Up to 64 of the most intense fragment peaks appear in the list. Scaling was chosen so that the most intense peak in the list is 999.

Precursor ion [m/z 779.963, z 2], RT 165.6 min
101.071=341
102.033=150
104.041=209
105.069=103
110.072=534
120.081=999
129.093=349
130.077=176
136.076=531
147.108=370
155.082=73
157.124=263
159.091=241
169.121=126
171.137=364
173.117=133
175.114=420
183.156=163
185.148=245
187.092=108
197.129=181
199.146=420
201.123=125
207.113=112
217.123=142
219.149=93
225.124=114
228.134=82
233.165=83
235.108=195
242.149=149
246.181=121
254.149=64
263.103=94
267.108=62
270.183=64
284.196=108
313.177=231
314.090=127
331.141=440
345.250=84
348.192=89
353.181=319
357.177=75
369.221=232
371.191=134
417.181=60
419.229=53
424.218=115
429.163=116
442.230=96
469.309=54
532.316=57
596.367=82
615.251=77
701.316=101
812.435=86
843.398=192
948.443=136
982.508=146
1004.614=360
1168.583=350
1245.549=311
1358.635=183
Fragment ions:
- 246.181: y2
- 345.250: y3
- 1004.614: y9
- 371.191: b3
- 442.230: b4
- 225.124: b2-18
- 353.181: b3-18
- 424.218: b4-18
- 101.071: imm. Q
- 136.076: imm. Y
Putative peptide: ELQALYALQALVVK - 0.90
PTMs: none
Formula: C73H123N17O20
Bonds covered: 5 of 13
Protein match: Eukaryotic translation initiation factor 4 gamma 1 (EIF4G1, A0A8V0Z8Y0)
Residues: 1569-1582
Organism: Gallus gallus
Observed mass: 1557.911 Da
Stretches of unproven order: E1-Q3, Y6-L11, V13-K14

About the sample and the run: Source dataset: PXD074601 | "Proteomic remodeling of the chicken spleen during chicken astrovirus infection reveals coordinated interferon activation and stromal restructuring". Source species: Gallus gallus. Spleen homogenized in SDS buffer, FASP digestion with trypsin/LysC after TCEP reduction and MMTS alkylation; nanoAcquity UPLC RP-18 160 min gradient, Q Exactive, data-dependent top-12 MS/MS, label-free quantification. Sample details: strain: specific-pathogen-free White Leghorn; material: spleen; time: 4 days post-infection. Enzymatic digestion was performed using trypsin. Data acquired on Q Exactive.